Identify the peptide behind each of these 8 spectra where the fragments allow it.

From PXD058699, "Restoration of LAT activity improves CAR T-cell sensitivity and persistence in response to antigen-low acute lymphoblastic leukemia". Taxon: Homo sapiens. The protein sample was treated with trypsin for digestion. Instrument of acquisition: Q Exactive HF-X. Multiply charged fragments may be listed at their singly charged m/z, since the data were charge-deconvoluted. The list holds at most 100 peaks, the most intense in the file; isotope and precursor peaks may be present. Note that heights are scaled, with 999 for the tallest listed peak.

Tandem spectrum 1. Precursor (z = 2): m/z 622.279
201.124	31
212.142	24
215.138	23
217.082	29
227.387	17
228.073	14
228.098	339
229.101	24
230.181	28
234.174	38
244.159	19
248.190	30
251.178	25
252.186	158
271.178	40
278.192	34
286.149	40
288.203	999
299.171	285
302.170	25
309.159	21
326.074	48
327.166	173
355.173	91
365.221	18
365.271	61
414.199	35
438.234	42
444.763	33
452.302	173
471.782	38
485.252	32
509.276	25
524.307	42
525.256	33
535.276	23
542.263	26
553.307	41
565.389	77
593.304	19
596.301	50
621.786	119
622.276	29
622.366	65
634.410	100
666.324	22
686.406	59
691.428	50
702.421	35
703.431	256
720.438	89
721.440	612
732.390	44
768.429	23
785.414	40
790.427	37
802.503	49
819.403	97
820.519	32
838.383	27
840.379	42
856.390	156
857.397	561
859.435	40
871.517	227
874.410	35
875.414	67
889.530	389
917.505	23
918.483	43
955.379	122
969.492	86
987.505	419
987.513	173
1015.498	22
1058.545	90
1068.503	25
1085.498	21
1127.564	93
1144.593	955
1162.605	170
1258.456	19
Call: SAS(+79.97)VSS(+79.97)ISLTK(+4.03), fairly confident, 95%
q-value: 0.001 | Taxon: Homo sapiens | Residues whose order the peaks leave open: S1-A2, T10-K11
Fragment assignments: 721.440: y7-H3PO4, 987.505: y9-H3PO4, 228.098: b3-H3PO4, 452.302: y4, 327.166: b4-H3PO4, 252.186: y2, 634.410: y6-H3PO4, 819.403: y7, 1058.545: y10-H3PO4, 565.389: y5, 365.271: y3, 326.074: b3, 732.390: y6, 918.483: y8, 234.174: y2-H2O, 414.199: b5-H3PO4, 820.519: y8-H3PO4, 302.170: int(SLT), 229.101: b3-H3PO4 isotope, 1085.498: y9

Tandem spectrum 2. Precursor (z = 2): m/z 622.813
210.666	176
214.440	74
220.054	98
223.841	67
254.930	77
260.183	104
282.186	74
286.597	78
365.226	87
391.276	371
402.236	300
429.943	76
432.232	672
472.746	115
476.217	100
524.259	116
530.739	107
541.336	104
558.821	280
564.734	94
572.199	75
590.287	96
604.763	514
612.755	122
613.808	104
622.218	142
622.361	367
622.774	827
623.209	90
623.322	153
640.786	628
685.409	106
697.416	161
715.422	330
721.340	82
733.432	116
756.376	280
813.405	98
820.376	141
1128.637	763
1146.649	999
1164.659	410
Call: R(+6.02)PGDPGST(+79.97)PLR(+6.02), doubtful, 35%; other, leaning, 65%
Fragment assignments: 432.232: b4, 391.276: y3, 715.422: y7-H3PO4, 756.376: b8-H3PO4, 613.808: parent-H2O^2, 260.183: b2, 813.405: y7

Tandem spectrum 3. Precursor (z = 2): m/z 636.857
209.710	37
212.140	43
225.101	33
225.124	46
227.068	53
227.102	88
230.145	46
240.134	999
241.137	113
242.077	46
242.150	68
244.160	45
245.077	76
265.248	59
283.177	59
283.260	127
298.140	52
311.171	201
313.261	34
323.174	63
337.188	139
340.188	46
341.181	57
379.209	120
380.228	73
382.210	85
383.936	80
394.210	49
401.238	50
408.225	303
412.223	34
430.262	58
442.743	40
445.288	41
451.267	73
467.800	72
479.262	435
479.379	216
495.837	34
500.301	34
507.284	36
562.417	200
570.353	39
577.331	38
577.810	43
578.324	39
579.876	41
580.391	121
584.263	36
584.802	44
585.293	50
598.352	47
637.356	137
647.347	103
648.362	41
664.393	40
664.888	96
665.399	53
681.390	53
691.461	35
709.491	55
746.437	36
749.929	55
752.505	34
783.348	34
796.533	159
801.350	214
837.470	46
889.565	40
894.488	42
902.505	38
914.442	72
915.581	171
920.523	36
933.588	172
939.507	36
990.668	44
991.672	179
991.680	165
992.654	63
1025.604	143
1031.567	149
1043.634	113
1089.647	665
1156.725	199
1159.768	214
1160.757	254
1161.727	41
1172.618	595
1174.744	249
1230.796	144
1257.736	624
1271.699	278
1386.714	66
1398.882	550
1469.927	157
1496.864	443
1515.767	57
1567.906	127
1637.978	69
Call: no confident match

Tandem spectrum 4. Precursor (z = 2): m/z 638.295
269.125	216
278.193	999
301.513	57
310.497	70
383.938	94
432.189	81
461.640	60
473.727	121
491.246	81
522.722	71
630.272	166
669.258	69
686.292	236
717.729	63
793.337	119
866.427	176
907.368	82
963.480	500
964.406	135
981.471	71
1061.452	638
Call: ITPGNYGNT(+79.97)PR(+6.02), confident, 99%
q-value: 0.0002 | Taxon: Homo sapiens | Residues whose order the peaks leave open: I1-T2, G7-T9, P10-R11
Fragment assignments: 278.193: y2, 1061.452: y9, 963.480: y9-H3PO4, 269.125: int(PGN), 866.427: y8-H3PO4, 630.272: y5, 964.406: y8, 793.337: y6, 907.368: y7, 432.189: int(PGNY), 522.722: y9-NH3^2

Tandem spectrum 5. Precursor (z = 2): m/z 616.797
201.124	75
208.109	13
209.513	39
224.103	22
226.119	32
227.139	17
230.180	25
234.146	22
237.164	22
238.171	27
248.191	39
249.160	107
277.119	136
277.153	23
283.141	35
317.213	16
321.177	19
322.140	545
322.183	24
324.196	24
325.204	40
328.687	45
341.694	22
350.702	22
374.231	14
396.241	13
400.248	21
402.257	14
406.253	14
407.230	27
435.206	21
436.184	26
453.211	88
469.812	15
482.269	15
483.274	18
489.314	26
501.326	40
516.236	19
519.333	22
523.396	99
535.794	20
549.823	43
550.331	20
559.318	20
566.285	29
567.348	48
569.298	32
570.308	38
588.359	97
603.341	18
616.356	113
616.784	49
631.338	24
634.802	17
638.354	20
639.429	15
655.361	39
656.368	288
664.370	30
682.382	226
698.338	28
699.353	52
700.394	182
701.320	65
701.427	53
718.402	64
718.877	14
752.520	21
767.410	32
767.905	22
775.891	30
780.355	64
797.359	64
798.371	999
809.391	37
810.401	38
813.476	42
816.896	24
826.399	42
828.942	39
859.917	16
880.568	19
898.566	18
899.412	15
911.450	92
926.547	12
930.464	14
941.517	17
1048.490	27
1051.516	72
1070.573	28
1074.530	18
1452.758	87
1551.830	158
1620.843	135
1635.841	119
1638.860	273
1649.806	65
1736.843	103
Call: SAYLPGQTS(+79.97)PK(+4.03), fairly confident, 90%; SAYLPGQT(+79.97)SPK(+4.03), doubtful, 5%
Taxon: Homo sapiens | Residues whose order the peaks leave open: S1-A2, G6-Q7, T8-S9, P10-K11
Fragment assignments for the leading candidate: 798.371: y7, 322.140: b3, 700.394: y7-H3PO4, 911.450: y8, 701.320: y6, 780.355: y7-H2O, 699.353: b7-H2O, 813.476: y8-H3PO4, 248.191: y2, 283.141: int(PGQ), 230.180: y2-H2O, 350.702: y7-H3PO4^2, 516.236: y4, 603.341: y6-H3PO4, 1074.530: y9, 317.213: y3-H3PO4

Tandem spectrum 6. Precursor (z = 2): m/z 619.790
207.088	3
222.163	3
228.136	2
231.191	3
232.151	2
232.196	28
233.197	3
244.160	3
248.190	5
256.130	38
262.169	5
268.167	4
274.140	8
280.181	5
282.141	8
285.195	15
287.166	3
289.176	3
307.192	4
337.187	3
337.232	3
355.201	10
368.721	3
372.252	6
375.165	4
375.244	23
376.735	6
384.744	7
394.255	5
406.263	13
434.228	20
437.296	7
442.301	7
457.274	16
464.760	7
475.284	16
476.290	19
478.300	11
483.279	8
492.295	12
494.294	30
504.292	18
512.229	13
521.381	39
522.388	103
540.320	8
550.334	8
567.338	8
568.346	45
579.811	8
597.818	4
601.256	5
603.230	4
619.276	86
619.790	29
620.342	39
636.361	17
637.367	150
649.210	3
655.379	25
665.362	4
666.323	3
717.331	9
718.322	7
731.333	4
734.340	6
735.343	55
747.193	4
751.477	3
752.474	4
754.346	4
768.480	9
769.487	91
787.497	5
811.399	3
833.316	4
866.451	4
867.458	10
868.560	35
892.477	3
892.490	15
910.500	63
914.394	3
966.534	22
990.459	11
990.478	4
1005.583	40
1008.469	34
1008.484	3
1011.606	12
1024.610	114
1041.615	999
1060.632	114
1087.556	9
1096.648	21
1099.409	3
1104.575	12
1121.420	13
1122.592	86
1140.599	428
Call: SSVK(+4.03)S(+79.97)GS(+79.97)R(+6.02)EK(+4.03), leaning, 70%; SS(+79.97)VK(+4.03)SGS(+79.97)R(+6.02)EK(+4.03), doubtful, 10%; S(+79.97)SVK(+4.03)SGS(+79.97)R(+6.02)EK(+4.03), doubtful, 5%
Taxon: Homo sapiens
Fragment assignments for the leading candidate: 735.343: y6-H3PO4, 568.346: y5-H3PO4, 256.130: b3-H2O, 619.790: parent^2, 966.534: y8-H3PO4, 434.228: y7-H3PO4^2, 475.284: b5-H3PO4, 406.263: b4, 990.459: b9-H3PO4, 867.458: y7-H3PO4, 274.140: b3, 442.301: y3, 262.169: y2-H2O, 280.181: y2, 833.316: y6, 666.323: y5

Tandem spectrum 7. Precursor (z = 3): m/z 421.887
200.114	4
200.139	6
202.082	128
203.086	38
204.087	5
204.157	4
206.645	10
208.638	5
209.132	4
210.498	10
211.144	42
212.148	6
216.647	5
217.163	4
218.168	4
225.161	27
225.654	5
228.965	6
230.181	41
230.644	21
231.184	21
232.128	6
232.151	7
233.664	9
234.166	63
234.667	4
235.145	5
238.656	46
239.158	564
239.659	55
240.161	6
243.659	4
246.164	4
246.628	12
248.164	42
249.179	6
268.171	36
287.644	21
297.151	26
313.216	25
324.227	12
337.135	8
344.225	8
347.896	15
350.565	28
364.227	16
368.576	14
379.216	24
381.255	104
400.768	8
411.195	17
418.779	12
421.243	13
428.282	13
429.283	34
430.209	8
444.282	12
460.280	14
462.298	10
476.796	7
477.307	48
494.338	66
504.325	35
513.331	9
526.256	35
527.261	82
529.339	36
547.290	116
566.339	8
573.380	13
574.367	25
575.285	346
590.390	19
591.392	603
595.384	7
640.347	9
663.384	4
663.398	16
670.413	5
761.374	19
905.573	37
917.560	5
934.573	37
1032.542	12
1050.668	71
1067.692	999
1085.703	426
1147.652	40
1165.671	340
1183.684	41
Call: not identified

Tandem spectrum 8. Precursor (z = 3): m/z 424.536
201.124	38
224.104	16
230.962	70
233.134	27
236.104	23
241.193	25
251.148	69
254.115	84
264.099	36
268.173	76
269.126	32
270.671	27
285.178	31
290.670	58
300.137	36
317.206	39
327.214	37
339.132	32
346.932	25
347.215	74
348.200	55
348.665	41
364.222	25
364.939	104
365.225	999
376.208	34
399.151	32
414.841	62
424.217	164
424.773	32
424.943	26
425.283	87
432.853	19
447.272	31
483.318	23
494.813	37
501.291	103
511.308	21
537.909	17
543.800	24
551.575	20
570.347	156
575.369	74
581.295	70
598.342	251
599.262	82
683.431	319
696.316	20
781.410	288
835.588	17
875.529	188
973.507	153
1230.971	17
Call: SLS(+79.97)R(+6.02)S(+79.97)PLPSR(+6.02), fairly confident, 85%; S(+79.97)LSR(+6.02)S(+79.97)PLPSR(+6.02), doubtful, 10%
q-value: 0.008 | Taxon: Homo sapiens | Residues whose order the peaks leave open: S1-L2, S3-S5, P6-L7, S9-R10
Fragment assignments for the leading candidate: 365.225: y3, 973.507: y8-H3PO4, 599.262: b5-H3PO4, 268.173: y2, 347.215: y3-H2O, 575.369: y5, 251.148: y2-NH3, 348.200: y3-NH3, 348.665: b6-H3PO4^2, 201.124: b2, 300.137: b5-H3PO4^2, 543.800: y9-H3PO4^2, 696.316: b6-H3PO4